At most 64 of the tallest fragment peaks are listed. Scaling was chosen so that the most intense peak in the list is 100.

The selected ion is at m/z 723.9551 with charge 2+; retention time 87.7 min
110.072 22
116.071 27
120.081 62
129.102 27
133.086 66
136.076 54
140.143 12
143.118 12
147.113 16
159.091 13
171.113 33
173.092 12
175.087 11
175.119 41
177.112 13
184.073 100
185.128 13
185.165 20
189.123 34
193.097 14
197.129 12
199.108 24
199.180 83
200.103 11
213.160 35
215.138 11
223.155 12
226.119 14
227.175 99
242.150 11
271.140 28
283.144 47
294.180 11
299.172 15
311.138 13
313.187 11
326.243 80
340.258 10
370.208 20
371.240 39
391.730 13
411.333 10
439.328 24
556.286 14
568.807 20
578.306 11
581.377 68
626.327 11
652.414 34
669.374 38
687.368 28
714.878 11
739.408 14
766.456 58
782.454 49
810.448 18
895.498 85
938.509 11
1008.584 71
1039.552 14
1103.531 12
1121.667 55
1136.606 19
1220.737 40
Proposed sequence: LIVLLENAPLPVR, 99%
Modifications: none
Error: -0.9 ppm
Intensity explained: 45%
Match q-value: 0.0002
From protein: Karyopherin (Importin) beta 3 (A0A0F7SUH8)
Protein's organism: Phaffia rhodozyma
Order not fixed by the main ion series: P9-L10, P11-V12
Matched peaks: y1 = 175.119; y3 = 371.240; y5 = 581.377; y6 = 652.414; y7 = 766.456; y8 = 895.498; y9 = 1008.584; y10 = 1121.667; y11 = 1220.737; b2 = 227.175; b3 = 326.243; b4 = 439.328; a2 = 199.180; a4 = 411.333; internal IV-CO = 185.165; internal PV = 197.129; internal IV = 213.160

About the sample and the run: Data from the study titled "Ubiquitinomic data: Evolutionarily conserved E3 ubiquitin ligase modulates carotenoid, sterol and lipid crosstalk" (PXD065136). This one is from Phaffia rhodozyma. Conditions of this sample: strain: CBS 6938; genotype: wild type; material: cells; time: 12 h culture; extract: K-ε-GG ubiquitin remnant peptide enrichment. The peptides come from proteins digested with trypsin. Measured on Q Exactive HF-X (HCD).